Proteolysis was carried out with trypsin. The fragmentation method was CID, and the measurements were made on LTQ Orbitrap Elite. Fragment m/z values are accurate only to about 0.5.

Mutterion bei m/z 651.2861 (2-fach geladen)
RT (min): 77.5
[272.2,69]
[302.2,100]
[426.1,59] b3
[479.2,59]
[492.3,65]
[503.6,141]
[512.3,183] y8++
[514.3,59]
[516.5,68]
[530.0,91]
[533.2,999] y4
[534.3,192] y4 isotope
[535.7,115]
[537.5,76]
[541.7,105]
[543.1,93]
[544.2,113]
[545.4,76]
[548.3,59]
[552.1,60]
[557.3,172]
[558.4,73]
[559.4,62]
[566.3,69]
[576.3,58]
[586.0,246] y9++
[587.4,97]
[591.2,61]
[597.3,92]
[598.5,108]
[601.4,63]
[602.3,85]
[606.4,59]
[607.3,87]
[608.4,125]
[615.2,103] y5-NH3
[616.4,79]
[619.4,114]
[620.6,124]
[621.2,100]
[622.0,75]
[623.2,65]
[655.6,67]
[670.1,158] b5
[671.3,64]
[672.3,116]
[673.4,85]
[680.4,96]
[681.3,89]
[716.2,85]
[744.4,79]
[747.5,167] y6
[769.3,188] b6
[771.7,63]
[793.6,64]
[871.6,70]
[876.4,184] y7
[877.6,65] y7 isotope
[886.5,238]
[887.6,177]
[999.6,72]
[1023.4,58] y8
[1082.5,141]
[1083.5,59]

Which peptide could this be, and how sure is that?
1. MFM[Oxidation]EDVPNFR: secure, 99%

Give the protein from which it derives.
Ferredoxin--NADP reductase, chloroplastic (LOC123123096, A0A3B6N0D0, Triticum aestivum), residues 247 to 256 (shared; other genes: 2).